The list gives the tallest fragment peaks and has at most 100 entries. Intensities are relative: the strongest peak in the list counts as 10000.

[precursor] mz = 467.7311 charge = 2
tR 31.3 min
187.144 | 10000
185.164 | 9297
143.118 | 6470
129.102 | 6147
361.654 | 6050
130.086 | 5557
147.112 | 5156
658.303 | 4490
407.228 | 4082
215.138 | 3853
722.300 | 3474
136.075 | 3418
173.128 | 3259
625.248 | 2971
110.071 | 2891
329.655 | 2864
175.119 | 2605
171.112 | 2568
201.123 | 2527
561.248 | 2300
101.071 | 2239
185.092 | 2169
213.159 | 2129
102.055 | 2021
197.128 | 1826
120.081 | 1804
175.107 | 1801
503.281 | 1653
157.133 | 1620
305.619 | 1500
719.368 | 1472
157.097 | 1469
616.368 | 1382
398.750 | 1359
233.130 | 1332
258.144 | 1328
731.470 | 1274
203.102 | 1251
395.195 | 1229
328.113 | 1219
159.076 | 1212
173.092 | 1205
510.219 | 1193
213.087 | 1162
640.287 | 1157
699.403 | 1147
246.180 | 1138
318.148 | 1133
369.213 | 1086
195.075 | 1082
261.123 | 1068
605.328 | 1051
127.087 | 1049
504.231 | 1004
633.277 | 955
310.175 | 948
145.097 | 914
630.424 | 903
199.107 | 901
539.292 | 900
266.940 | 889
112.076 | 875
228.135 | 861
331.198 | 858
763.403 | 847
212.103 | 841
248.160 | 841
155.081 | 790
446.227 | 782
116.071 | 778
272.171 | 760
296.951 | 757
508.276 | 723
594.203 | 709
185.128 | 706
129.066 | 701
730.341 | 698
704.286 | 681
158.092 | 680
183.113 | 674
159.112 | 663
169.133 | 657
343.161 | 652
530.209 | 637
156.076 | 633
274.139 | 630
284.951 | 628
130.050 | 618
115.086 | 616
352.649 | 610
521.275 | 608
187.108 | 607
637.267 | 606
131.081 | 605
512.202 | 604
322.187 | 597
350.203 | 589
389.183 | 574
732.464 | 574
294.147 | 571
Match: VLPN[Deamidated]DTM[Oxidation]K [99%]
PTMs: deamidation on N4 and oxidation on M7
Monoisotopic mass: 933.4477 Da
Precursor error: -0.1 ppm
Explained intensity: 36%
Precursor neutral mass: 933.448 Da
Interpreted peaks:
147.112 → y1
294.147 → y2
395.195 → y3
510.219 → y4
625.248 → y5
722.300 → y6
361.654 → y6(2+)
213.159 → b2
129.102 → y1-H2O
130.086 → y1-NH3
331.198 → y3-CH4SO
446.227 → y4-CH4SO
561.248 → y5-CH4SO
658.303 → y6-CH4SO
704.286 → y6-H2O
329.655 → y6-CH4SO(2+)
352.649 → y6-H2O(2+)
407.228 → b4-H2O
185.164 → a2
328.113 → int(PN[Deamidated]D)

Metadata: The sample was obtained from Drosophila melanogaster. The proteins were cleaved with trypsin. Precursors were fragmented using HCD; instrument: Q Exactive.